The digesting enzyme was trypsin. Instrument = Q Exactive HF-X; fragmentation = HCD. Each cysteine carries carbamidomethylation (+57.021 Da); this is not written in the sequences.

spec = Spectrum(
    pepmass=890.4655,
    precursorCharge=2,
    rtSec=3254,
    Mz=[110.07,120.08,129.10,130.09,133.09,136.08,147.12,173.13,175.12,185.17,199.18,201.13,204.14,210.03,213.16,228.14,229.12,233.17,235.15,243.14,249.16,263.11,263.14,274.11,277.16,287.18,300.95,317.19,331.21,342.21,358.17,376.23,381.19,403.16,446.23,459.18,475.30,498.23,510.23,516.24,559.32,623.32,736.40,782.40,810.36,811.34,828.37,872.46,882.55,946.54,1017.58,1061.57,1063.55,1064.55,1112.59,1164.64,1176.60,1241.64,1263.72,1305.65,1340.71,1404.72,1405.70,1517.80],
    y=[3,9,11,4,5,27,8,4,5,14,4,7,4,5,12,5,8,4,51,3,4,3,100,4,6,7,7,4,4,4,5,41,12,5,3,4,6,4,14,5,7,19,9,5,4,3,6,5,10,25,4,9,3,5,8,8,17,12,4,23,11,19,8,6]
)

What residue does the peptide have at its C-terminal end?
The residue is lysine (K).

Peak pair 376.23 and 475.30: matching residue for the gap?
The observed gap, 99.07, agrees with the residue mass of valine (V), 99.07.

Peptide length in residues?
Length: 15 residues.

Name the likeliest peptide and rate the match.
1. VYIVEDDPIILESM(ox)K (strong)

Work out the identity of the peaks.
y1: 147.12
y3: 381.19
y4: 510.23
y5: 623.32
y6: 736.40
y8: 946.54
y9: 1061.57
y10: 1176.60
y11: 1305.65
y12: 1404.72
y13: 1517.80
b2: 263.14
b3: 376.23
b4: 475.30
y1-H2O: 129.10
y1-NH3: 130.09
y3-CH4SO: 317.19
y4-CH4SO: 446.23
y8-CH4SO: 882.55
y11-CH4SO: 1241.64
y12-CH4SO: 1340.71
a2: 235.15
int IV-CO: 185.17
int VE-CO: 201.13
int IV: 213.16
int VE: 229.12
int LE: 243.14
int YI-CO: 249.16
int YI: 277.16
int IVE: 342.21
int VEDD: 459.18
immonium Y: 136.08

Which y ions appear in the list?
y1, y3, y4, y5, y6, y8, y9, y10, y11, y12 and y13.